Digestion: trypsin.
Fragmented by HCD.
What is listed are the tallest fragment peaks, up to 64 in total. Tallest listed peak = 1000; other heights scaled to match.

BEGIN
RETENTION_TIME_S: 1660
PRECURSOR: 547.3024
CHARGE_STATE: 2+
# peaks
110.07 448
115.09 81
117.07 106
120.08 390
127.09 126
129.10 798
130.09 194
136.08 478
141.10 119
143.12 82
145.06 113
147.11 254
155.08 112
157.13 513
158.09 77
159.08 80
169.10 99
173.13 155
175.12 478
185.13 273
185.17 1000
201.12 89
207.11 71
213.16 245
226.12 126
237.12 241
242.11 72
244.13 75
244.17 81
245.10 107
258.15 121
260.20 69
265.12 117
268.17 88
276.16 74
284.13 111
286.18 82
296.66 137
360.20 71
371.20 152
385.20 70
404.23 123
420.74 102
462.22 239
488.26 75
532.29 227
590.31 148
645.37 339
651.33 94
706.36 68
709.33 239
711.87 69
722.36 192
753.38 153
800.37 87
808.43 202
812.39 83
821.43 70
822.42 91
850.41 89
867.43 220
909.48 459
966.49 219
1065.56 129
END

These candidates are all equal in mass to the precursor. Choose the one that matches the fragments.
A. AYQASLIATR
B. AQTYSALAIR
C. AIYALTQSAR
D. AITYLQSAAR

D fits best.

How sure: 0.99
Peaks accounted for: 136.08 = immonium Y, 157.13 = a_2, 158.09 = y_1-17, 175.12 = y_1, 185.13 = b_2, 268.17 = b_3-18, 286.18 = b_3, 404.23 = y_4, 532.29 = y_5, 645.37 = y_6, 808.43 = y_7, 909.48 = y_8